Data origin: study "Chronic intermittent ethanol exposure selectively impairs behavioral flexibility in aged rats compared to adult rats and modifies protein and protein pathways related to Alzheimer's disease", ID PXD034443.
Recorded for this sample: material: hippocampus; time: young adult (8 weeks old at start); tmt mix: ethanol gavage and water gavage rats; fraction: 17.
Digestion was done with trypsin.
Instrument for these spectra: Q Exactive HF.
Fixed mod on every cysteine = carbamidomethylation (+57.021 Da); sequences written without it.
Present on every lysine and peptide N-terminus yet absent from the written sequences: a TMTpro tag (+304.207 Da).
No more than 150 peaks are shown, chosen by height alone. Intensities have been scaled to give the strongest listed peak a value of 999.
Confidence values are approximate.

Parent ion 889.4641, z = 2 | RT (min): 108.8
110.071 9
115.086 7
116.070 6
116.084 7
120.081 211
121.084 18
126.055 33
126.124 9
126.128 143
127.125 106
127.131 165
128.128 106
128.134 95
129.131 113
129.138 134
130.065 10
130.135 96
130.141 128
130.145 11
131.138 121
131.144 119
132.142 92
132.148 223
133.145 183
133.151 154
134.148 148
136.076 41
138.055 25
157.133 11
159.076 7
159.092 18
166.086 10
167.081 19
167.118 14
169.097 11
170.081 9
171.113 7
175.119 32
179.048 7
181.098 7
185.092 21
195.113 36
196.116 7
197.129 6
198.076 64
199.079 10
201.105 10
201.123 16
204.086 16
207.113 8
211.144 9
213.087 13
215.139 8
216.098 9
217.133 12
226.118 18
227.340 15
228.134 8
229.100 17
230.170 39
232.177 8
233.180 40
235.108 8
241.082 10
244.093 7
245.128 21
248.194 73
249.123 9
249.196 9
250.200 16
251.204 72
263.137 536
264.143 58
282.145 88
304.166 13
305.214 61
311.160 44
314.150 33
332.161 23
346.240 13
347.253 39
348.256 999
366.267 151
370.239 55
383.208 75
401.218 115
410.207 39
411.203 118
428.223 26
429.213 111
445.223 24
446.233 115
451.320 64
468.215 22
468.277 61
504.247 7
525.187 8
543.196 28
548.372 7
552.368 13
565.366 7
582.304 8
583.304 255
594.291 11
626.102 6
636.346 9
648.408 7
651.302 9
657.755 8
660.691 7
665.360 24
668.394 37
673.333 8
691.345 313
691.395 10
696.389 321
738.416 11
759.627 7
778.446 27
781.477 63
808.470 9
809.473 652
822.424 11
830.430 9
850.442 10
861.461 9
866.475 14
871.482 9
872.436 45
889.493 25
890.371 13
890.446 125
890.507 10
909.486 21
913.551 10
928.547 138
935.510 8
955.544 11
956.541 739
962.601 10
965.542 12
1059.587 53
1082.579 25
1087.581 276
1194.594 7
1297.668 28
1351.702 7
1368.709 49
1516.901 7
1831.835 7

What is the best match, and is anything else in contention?
YDLLFMPPSFPF, confident

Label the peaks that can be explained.
120.081 [F immonium], 121.084 [F immonium 13C], 126.124 [reporter ion], 126.128 [reporter ion], 127.125 [reporter ion], 127.131 [reporter ion], 128.128 [reporter ion], 128.134 [reporter ion], 129.131 [reporter ion], 129.138 [reporter ion], 130.135 [reporter ion], 130.141 [reporter ion], 130.145 [reporter ion], 131.138 [reporter ion], 131.144 [reporter ion], 132.142 [reporter ion], 132.148 [reporter ion], 133.145 [reporter ion], 133.151 [reporter ion], 134.148 [reporter ion], 136.076 [Y immonium], 166.086 [y1], 167.081 [internal PS-H2O], 167.118 [internal PP-CO], 185.092 [internal PS], 195.113 [internal PP], 196.116 [internal PP 13C], 201.105 [internal MP-CO], 207.113 [internal SF-CO], 229.100 [internal MP], 235.108 [internal SF], 245.128 [y2-H2O], 263.137 [y2], 264.143 [y2 13C], 282.145 [internal PPS], 305.214 [cleaved tag], 314.150 [internal PSF-H2O], 332.161 [internal PSF], 410.207 [y3], 429.213 [internal PPSF], 468.277 [b1], 583.304 [b2], 594.291 [y5], 668.394 [a3], 673.333 [y6-H2O], 691.345 [y6], 696.389 [b3], 781.477 [a4], 809.473 [b4], 928.547 [a5], 956.541 [b5], 1059.587 [a6], 1087.581 [b6], 1368.709 [b9]

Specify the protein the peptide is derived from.
Aminopeptidase B (Rnpep, O09175), residues 286 to 297.

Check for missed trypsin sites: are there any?
Count: 0.

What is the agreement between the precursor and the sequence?
The calculated m/z comes out at 889.4634, for an error of +0.8 ppm.